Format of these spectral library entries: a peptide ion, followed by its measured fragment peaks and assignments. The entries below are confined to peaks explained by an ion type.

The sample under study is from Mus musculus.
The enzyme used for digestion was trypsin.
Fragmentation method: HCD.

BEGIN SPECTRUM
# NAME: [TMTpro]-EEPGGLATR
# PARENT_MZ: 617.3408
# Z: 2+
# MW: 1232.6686
|mz|Relative|ion|
|---:|---:|---:|
|158.092|84|y1-NH3|
|173.092|26|internal-AT|
|175.119|328|y1|
|212.103|46|internal-PGG|
|259.140|118|y2-NH3|
|276.167|26|y2|
|305.215|25|whole tag|
|325.187|36|internal-PGGL|
|330.177|70|y3-NH3|
|347.204|33|y3|
|396.224|37|internal-PGGLA|
|406.262|26|a1|
|434.257|225|b1|
|517.308|27|y5|
|535.305|57|a2|
|563.300|451|b2|
|574.332|19|y6|
|608.337|169|precursor-H2O++|
|654.356|78|y7-NH3|
|671.383|1000|y7|
|717.372|42|b4|
|774.396|286|b5|
|782.416|29|y8-H2O|
|800.426|305|y8|
|859.485|53|a6|
|887.479|219|b6|
|958.517|189|b7|
|1041.558|31|b8-H2O|
|1059.557|95|b8|
END SPECTRUM
Estimated confidence: 99%

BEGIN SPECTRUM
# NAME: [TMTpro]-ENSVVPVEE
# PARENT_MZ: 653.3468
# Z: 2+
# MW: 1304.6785
|mz|Relative|ion|
|---:|---:|---:|
|148.060|34|y1|
|169.133|348|internal-VP-CO|
|197.128|239|internal-VP|
|201.123|19|internal-VE-CO|
|229.118|50|internal-VE|
|259.092|343|y2-H2O|
|277.103|107|y2|
|296.197|11|internal-VVP|
|305.214|12|whole tag|
|326.171|208|internal-PVE|
|376.171|29|y3|
|434.257|50|b1|
|455.214|25|y4-H2O|
|473.224|415|y4|
|548.301|40|b2|
|572.292|25|y5|
|607.337|27|a3|
|617.321|55|b3-H2O|
|635.332|228|b3|
|706.405|135|a4|
|716.389|86|b4-H2O|
|717.370|11|b4-NH3|
|734.400|687|b4|
|805.473|88|a5|
|815.457|14|b5-H2O|
|816.440|20|b5-NH3|
|833.467|1000|b5|
|930.521|12|b6|
|1001.595|13|a7|
|1029.589|57|b7|
END SPECTRUM
Estimated confidence: 99%